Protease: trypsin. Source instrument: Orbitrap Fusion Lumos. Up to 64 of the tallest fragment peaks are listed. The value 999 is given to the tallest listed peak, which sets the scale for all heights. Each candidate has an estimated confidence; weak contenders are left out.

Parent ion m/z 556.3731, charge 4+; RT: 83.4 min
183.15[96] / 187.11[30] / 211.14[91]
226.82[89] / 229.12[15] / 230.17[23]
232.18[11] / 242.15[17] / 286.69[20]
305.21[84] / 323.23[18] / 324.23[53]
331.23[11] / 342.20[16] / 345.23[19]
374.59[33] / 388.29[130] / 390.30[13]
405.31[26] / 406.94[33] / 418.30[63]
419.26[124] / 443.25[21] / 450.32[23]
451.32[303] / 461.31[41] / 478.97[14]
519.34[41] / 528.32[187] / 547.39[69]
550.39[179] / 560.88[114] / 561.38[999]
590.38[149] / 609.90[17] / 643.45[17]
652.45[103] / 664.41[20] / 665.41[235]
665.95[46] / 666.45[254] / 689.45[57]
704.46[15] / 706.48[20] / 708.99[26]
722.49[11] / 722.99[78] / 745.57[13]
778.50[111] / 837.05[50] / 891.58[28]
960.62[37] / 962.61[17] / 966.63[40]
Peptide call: (tmtpro)-LTAVK(tmtpro)PIIIDVK(tmtpro)
ID confidence: near certain, 99%
Modifications: a TMTpro tag on the N-terminus, a TMTpro tag on K5 and a TMTpro tag on K12
Chemical formula: C86[13C]21H187N17[15N]6O25
Calculated monoisotopic mass: 2221.4595 Da
Matched intensity: 68%
Backbone bonds with an ion: 11 of 11
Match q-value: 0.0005
Observed mass: 2221.463 Da
Order not shown by the fragments: none
What each peak is: 183.15 = internal PI-CO | 211.14 = internal PI | 229.12 = internal ID | 305.21 = intact tag | 324.23 = internal PII | 342.20 = internal IID | 390.30 = a1 | 418.30 = b1 | 451.32 = y1 | 519.34 = b2 | 550.39 = y2 | 561.38 = b5²⁺ | 590.38 = b3 | 609.90 = b6²⁺ | 643.45 = internal K(tmtpro)PI | 665.41 = y3 | 666.45 = b7²⁺ | 689.45 = b4 | 704.46 = internal TAVK(tmtpro) | 722.99 = b8²⁺ | 778.50 = y4 | 837.05 = b10²⁺ | 891.58 = y5